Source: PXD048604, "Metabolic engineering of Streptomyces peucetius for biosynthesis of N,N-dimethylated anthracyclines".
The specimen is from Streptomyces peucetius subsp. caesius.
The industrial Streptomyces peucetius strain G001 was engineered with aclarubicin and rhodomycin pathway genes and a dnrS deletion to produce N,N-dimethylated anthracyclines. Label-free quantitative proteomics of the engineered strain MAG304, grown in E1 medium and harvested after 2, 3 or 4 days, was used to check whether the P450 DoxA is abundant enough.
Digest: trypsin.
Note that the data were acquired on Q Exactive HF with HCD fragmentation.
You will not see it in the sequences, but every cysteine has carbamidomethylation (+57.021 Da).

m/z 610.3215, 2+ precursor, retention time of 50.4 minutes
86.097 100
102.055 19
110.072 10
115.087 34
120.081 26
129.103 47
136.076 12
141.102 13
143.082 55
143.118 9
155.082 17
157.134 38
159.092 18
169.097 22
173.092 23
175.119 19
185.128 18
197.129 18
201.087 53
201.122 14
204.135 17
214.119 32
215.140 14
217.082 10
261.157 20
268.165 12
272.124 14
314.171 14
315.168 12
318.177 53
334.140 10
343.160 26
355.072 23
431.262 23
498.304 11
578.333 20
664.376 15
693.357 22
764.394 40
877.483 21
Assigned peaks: no ion series assigned
Proposed sequence: no reliable match
Precursor neutral mass: 1218.628 Da